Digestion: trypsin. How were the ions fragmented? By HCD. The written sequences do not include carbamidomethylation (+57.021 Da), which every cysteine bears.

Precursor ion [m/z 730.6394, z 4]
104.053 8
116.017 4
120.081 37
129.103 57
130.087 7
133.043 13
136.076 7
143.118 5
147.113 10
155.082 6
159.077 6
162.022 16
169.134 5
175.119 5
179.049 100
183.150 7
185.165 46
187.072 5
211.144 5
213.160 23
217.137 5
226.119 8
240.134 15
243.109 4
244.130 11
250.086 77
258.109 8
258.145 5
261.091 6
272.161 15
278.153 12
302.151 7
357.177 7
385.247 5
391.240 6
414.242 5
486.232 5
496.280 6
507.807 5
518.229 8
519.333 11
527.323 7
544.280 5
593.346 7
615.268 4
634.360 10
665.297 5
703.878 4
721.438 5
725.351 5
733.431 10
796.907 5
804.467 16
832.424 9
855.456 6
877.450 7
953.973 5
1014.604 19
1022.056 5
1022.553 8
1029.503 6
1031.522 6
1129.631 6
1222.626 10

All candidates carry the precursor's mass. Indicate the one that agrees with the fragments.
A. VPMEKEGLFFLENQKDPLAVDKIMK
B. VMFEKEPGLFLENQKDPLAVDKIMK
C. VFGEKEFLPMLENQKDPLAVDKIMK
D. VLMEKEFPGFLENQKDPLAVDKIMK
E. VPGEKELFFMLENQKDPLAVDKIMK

Option D: VLMEKEFPGFLENQKDPLAVDKIMK. Matching the b and y ions to the spectrum gives 11 for A, 11 for B, 10 for C, 14 for D and 10 for E.

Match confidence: firm, 99%
Explained peaks: 104.05 immonium M | 120.08 immonium F | 129.10 y1-H2O | 130.09 y1-NH3 | 147.11 y1 | 185.17 a2 | 213.16 b2 | 278.15 y2 | 302.15 internal FPG | 357.18 internal LEN | 391.24 y3 | 486.23 internal NQKD | 496.28 internal PLAVD | 507.81 y9^2 | 518.23 internal MEKE | 519.33 y4 | 544.28 internal PGFLE | 634.36 y5 | 733.43 y6 | 804.47 y7 | 877.45 b7 | 1014.60 y9 | 1022.06 y18^2 | 1022.55 y18^2 iso1 | 1031.52 b9 | 1129.63 y10